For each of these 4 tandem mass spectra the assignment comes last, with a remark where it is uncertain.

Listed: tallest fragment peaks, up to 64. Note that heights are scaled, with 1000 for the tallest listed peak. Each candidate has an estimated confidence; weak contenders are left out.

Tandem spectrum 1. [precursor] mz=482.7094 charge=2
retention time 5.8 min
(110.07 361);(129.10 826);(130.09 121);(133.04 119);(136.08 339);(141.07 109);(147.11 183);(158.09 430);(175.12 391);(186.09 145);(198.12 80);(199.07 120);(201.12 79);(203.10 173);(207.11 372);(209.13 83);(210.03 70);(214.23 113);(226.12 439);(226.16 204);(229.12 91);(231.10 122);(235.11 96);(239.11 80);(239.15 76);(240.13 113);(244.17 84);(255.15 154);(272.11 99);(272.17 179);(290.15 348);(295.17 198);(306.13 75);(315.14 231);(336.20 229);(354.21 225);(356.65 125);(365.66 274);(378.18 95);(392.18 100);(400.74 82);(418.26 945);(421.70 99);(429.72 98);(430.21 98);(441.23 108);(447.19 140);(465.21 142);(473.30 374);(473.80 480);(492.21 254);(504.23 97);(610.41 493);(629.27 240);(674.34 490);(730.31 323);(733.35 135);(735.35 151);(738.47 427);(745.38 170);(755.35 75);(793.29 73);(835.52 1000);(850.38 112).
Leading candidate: AYTHSDDR, almost certain
Bonds covered: 6 of 7 | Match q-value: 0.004
Fragment ions: 175.12 -> y1+, 290.15 -> y2+, 492.21 -> y4+, 629.27 -> y5+, 315.14 -> y5++, 730.31 -> y6+, 365.66 -> y6++, 447.19 -> y7++, 235.11 -> b2+, 158.09 -> y1-NH3+, 306.13 -> y5-H2O++, 356.65 -> y6-H2O++, 207.11 -> a2+, 110.07 -> imm(H), 136.08 -> imm(Y)

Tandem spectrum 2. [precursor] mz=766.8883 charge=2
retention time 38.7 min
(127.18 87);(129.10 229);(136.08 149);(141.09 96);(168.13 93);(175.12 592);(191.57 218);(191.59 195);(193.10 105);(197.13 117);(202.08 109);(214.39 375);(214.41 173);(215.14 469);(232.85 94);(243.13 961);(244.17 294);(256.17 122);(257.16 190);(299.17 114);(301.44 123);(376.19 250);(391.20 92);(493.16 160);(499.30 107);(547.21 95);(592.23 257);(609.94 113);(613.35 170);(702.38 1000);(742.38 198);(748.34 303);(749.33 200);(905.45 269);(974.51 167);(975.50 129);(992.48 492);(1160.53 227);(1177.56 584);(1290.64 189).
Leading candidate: IEIGQSYENRPLN, almost certain
Bonds covered: 7 of 12 | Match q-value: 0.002
Fragment ions: 499.30 -> y4+, 613.35 -> y5+, 742.38 -> y6+, 905.45 -> y7+, 992.48 -> y8+, 1177.56 -> y10+, 1290.64 -> y11+, 243.13 -> b2+, 1160.53 -> y10-NH3+, 215.14 -> a2+, 299.17 -> internal IGQ, 136.08 -> imm(Y)

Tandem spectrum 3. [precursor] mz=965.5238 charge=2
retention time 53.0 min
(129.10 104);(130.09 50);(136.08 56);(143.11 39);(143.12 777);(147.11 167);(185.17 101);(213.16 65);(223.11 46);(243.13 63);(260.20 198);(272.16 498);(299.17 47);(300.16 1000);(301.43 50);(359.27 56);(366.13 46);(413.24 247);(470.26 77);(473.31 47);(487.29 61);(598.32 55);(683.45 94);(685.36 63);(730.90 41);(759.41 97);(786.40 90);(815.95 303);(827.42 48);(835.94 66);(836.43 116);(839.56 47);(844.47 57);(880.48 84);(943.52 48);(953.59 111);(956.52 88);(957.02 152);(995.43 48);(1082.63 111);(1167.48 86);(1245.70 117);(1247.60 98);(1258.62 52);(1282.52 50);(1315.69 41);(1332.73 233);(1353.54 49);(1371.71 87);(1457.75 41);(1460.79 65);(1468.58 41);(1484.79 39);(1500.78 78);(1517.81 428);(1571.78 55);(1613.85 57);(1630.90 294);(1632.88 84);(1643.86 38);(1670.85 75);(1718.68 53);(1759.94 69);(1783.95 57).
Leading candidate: (+57.02)-IEIGQSYENRPLNVLK, more likely than not; alternatively IE(+57.02)IGQSYENRPLNVLK, less likely
Fragment ions for the first candidate: 147.11 -> y1+, 260.20 -> y2+, 359.27 -> y3+, 473.31 -> y4+, 683.45 -> y6+, 839.56 -> y7+, 953.59 -> y8+, 1082.63 -> y9+, 1245.70 -> y10+, 1332.73 -> y11+, 1460.79 -> y12+, 730.90 -> y12++, 1517.81 -> y13+, 759.41 -> y13++, 1630.90 -> y14+, 815.95 -> y14++, 1759.94 -> y15+, 880.48 -> y15++, 300.16 -> b2+, 413.24 -> b3+, 470.26 -> b4+, 598.32 -> b5+, 685.36 -> b6+, 1247.60 -> b10+, 1457.75 -> b12+, 1571.78 -> b13+, 786.40 -> b13++, 1670.85 -> b14+, 835.94 -> b14++, 1783.95 -> b15+, 129.10 -> y1-H2O+, 130.09 -> y1-NH3+, 1315.69 -> y11-NH3+, 1500.78 -> y13-NH3+, 1613.85 -> y14-NH3+, 827.42 -> b14-NH3++, 143.12 -> a1+, 272.16 -> a2+, 956.52 -> prec-H2O++, 957.02 -> prec-NH3++, 185.17 -> internal VL-CO, 213.16 -> internal VL, 243.13 -> internal EI, 299.17 -> internal IGQ, 136.08 -> imm(Y)

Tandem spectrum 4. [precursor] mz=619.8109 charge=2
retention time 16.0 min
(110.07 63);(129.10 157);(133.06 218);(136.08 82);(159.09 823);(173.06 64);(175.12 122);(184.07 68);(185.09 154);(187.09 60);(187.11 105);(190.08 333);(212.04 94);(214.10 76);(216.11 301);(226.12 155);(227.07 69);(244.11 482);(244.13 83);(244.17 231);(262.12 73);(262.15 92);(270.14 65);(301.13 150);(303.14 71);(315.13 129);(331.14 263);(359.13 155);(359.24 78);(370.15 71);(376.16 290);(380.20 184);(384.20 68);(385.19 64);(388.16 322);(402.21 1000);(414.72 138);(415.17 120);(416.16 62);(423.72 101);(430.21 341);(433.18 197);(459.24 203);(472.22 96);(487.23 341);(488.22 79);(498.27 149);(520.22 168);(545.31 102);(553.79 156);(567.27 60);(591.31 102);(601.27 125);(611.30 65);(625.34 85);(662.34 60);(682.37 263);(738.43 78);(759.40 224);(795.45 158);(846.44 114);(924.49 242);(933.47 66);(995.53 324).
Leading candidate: DQAELHE(+57.02)LAR, more likely than not; alternatively DQAELH(+57.02)ELAR, less likely
Fragment ions for the first candidate: 175.12 -> y1+, 359.24 -> y3+, 545.31 -> y4+, 682.37 -> y5+, 795.45 -> y6+, 924.49 -> y7+, 995.53 -> y8+, 498.27 -> y8++, 315.13 -> b3+, 553.79 -> y9-NH3++, 227.07 -> b2-NH3+, 488.22 -> b8-H2O++, 611.30 -> prec-NH3++, 110.07 -> imm(H)

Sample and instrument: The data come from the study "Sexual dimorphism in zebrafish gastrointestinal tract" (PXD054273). Sample from Danio rerio. The proteins were cleaved with trypsin. The spectra come from Q Exactive HF, and fragmentation was by HCD.